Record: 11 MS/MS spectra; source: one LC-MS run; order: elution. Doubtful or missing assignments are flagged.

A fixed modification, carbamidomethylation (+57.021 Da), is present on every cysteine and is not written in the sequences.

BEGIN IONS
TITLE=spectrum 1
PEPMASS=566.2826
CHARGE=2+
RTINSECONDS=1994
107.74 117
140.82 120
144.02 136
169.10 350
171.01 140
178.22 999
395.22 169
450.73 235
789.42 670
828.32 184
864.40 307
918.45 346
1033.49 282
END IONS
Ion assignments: 169.10 b2; 864.40 y7
Candidates, best first:
1. PAVSK(gg)GDGMR 60%
2. other 40%
Neutral mass: 1130.551 Da

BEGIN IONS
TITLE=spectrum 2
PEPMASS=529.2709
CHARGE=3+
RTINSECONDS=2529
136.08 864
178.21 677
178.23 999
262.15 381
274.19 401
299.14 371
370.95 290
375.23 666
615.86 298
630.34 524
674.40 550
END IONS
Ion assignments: 136.08 imm(Y); 375.23 y3; 674.40 y5; 630.34 y10^2+; 262.15 y2; 299.14 a2
Candidates, best first:
1. YYKVDENGK(gg)ISR 70%
2. YYK(gg)VDENGKISR 20%
Positional isomers that this scan does not fully resolve.
Neutral mass: 1584.791 Da

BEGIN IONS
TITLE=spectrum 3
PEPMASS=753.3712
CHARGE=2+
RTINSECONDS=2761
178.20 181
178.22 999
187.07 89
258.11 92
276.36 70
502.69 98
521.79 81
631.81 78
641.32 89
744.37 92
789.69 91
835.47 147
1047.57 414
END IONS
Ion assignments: 1047.57 y8; 835.47 y6; 258.11 b3; 744.37 prec-H2O^2+; 187.07 b2
Candidates, best first:
1. GEASNPDFGK(gg)TIR 90%
Mass error: +0.5 ppm | Neutral mass: 1504.728 Da | Residues the ladder does not order: G1-E2, S4-N5, P6-D7, F8-R13

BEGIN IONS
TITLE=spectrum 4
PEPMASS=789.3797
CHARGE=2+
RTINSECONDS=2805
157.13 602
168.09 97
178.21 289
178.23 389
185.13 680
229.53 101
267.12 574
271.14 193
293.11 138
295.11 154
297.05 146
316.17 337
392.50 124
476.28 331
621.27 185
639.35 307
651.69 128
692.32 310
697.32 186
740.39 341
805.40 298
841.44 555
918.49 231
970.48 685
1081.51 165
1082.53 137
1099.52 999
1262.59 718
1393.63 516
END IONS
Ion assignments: 1099.52 y8; 1262.59 y9; 970.48 y7; 185.13 b2; 157.13 a2; 267.12 int. MY-CO; 841.44 y6; 1393.63 y10; 740.39 y5; 316.17 b3; 476.28 y3; 639.35 y4; 697.32 y10^2+; 1081.51 y8-H2O; 295.11 int. MY; 293.11 int. YE
Candidates, best first:
1. AIMYEETTYSK(gg)K 90%
2. AIMYEETTYSKK(gg) 10%
Positional isomers that this scan does not fully resolve.
Mass error: +0.3 ppm | Neutral mass: 1576.745 Da | Residues the ladder does not order: A1-I2, S10-K12

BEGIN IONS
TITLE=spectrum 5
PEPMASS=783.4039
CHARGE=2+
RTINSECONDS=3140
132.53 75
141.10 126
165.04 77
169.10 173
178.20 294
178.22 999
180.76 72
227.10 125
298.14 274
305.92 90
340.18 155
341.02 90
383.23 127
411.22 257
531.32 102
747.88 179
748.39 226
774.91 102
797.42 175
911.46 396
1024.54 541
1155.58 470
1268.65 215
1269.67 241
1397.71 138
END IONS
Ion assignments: 1024.54 y8; 1155.58 b10; 911.46 y7; 298.14 b3; 411.22 b4; 748.39 y12^2+ iso1; 1268.65 y10; 747.88 y12^2+; 797.42 y6; 169.10 b2; 340.18 int. PEI; 1397.71 y11; 383.23 a4; 141.10 a2; 227.10 int. PE
Candidates, best first:
1. APEIMLNSK(gg)GYTK 50%
2. APEIMLNSKGYTK(gg) 50%
Positional isomers that this scan does not fully resolve.
Neutral mass: 1564.793 Da

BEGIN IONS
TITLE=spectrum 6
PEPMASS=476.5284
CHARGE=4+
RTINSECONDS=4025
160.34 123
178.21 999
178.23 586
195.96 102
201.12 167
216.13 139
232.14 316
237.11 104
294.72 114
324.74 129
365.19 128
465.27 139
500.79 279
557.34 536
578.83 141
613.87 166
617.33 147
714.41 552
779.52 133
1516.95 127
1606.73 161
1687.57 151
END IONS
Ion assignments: 714.41 y5; 557.34 y9^2+; 500.79 y8^2+; 613.87 y10^2+; 465.27 y7^2+
Candidates, best first:
1. GIETYLIIASKPEVK(gg)K 65%
2. GIETYLIIASKPEVKK(gg) 25%
Positional isomers that this scan does not fully resolve.
Neutral mass: 1902.084 Da

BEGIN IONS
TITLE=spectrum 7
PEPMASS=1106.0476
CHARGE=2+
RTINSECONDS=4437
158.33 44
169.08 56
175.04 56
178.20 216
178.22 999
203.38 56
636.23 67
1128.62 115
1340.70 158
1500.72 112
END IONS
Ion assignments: 1340.70 y11; 1128.62 y9; 1500.72 y12
Candidates, best first:
1. GQSPLDLCPDPNLCK(gg)ALAK 55%
2. other 45%
Neutral mass: 2210.081 Da

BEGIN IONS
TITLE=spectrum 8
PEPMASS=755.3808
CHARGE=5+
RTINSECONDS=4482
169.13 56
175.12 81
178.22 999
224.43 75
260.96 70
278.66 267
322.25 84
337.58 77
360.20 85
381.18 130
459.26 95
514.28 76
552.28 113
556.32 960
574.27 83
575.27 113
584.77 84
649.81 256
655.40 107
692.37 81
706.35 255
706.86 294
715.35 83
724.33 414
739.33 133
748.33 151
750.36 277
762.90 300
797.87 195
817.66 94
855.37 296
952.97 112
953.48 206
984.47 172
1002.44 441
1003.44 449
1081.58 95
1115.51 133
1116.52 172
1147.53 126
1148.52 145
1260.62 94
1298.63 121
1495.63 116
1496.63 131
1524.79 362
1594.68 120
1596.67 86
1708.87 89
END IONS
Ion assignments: 556.32 y5; 1524.79 b13; 762.90 b13^2+; 706.86 b12^2+ iso1; 750.36 y21^3+; 278.66 y5^2+; 649.81 b11^2+; 706.35 b12^2+; 1116.52 y21-NH3^2+; 381.18 int. PPDA; 1298.63 b11; 952.97 b17^2+; 655.40 y6; 1081.58 y10; 459.26 y4; 360.20 y3; 584.77 b10-NH3^2+; 175.12 y1; 692.37 b19^3+
Candidates, best first:
1. K(gg)DEPKSGEEALIIPPDAVAVDCKDPDDVVPVGQR 70%
2. KDEPK(gg)SGEEALIIPPDAVAVDCKDPDDVVPVGQR 15%
Positional isomers that this scan does not fully resolve.
Neutral mass: 3771.868 Da

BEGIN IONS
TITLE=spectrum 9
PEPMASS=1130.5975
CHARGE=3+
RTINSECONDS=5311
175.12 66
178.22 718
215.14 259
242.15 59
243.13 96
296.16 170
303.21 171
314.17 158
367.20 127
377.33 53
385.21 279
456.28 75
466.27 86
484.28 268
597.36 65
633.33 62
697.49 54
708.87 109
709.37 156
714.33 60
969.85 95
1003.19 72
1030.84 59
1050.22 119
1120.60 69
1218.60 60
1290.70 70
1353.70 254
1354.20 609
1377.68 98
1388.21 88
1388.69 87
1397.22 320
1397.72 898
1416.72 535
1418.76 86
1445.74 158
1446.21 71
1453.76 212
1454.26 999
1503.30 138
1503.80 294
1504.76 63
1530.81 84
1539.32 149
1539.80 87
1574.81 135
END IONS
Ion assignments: 1397.72 y23^2+ iso1; 1354.20 y22^2+ iso1; 1416.72 y12; 1397.22 y23^2+; 1503.80 y25^2+ iso1; 385.21 b4; 484.28 b5; 215.14 a2; 1353.70 y22^2+; 1453.76 y24^2+; 303.21 y2; 296.16 b3-H2O; 314.17 b3; 709.37 y12^2+ iso1; 1503.30 y25^2+; 367.20 b4-H2O; 708.87 y12^2+; 243.13 b2; 1388.21 y23-H2O^2+; 1388.69 y23-NH3^2+; 466.27 b5-H2O; 456.28 a5; 175.12 y1; 597.36 b6; 633.33 y5; 242.15 int. AAV
Candidates, best first:
1. EIAAVISPELEHLDK(gg)TLPTMNNLISQDKR 90%
Mass error: +1.4 ppm | Neutral mass: 3388.771 Da | Residues the ladder does not order: E1-I2, P8-L17, P18-I24, S25-D27

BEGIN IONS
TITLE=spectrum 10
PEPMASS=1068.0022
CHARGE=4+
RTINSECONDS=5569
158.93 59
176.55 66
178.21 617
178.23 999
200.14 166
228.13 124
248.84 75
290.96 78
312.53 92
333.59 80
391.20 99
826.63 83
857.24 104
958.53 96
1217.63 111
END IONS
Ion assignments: 200.14 a2; 228.13 b2; 1217.63 y9; 391.20 b3; 958.53 y7
Candidates, best first:
1. NLYDSMESKPSVDSGTLEDNTYYTDLLQMK(gg)LDNLNK 55%
2. other 45%
Neutral mass: 4267.980 Da

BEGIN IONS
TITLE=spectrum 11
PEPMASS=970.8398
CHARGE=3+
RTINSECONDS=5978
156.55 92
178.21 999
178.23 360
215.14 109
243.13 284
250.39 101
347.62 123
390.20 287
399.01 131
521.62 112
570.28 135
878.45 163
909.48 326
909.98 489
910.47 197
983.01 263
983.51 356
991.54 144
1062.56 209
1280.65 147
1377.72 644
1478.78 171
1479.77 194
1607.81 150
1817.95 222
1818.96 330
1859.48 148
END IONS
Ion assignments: 1377.72 y11; 909.98 y15^2+ iso1; 983.51 y16^2+ iso1; 1818.96 y15 iso1; 909.48 y15^2+; 390.20 b3; 243.13 b2; 983.01 y16^2+; 1817.95 y15; 1062.56 y8; 1478.78 y12; 878.45 y6; 1607.81 y13; 1280.65 y10; 991.54 y7; 215.14 a2
Candidates, best first:
1. ELFVQSEIFPLETPAFAIK(gg)EQGFR 90%
Mass error: +0.4 ppm | Neutral mass: 2909.498 Da | Residues the ladder does not order: E1-L2, V4-I8, P10-L11, A15-F16, K19-R24

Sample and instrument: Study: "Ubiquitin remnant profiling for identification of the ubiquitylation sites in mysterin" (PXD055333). Species sampled: Homo sapiens. Experimental condition: strain: HEK293T; material: cells; genotype: mysterin RZ finger mutant (H4509A) overexpression; extract: K-ε-GG ubiquitin remnant peptide enrichment. Digestion was done with trypsin. Fragmentation by HCD; spectra measured on Orbitrap Fusion Lumos.